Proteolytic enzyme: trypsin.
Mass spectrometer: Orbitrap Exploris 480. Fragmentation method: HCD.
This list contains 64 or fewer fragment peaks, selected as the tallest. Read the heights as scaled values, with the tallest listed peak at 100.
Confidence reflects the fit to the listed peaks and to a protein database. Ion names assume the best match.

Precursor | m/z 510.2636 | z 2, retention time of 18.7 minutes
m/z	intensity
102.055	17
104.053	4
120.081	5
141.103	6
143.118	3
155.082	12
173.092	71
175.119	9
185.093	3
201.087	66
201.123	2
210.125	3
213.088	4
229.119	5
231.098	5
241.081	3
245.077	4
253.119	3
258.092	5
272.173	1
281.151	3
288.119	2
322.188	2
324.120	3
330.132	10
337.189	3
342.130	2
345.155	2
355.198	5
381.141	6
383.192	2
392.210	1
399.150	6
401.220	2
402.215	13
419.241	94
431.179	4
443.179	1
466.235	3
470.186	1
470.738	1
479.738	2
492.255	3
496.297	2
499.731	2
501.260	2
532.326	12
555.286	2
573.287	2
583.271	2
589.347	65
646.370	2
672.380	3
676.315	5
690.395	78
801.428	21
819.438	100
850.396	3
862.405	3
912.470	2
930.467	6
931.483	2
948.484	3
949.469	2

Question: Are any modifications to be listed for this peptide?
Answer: Modifications to report: none.

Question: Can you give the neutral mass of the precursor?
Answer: It is 1018.513 Da, since (m/z − 1.00728) × 2 gives that value.

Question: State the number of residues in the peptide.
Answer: Number of residues: 9.

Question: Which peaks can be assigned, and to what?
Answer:
| m/z | ion |
|---|---|
| 175.119 | y1 +R |
| 322.188 | y2 +F |
| 419.241 | y3 +P |
| 532.326 | y4 +L |
| 589.347 | y5 +G |
| 690.395 | y6 +T |
| 819.438 | y7 +E |
| 948.484 | y8 +E |
| 201.087 | b2 +AE |
| 330.132 | b3 +E |
| 431.179 | b4 +T |
| 402.215 | y3-NH3 |
| 672.380 | y6-H2O |
| 337.189 | y6-NH3++ |
| 801.428 | y7-H2O |
| 401.220 | y7-H2O++ |
| 930.467 | y8-H2O |
| 466.235 | y8-NH3++ |
| 470.186 | b5-H2O |
| 583.271 | b6-H2O |
| 173.092 | a2 |
| 501.260 | parent-H2O++ |
| 213.088 | int(ET-H2O) |
| 231.098 | int(ET) |
| 288.119 | int(ETG) |
| 102.055 | imm(E) |
| 120.081 | imm(F) |

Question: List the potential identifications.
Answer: AEETGLPFR
Match confidence: 0.99
Next best: none close

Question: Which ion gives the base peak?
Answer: m/z 819.438 represents y7, namely the last 7 residues (ETGLPFR), charge 1+.

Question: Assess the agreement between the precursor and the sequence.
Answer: The computed m/z is 510.2615; the error is therefore +4.2 ppm.

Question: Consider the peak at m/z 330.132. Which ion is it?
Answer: Peak m/z 330.132 -> b3: the first 3 residues (AEE), charge 1+.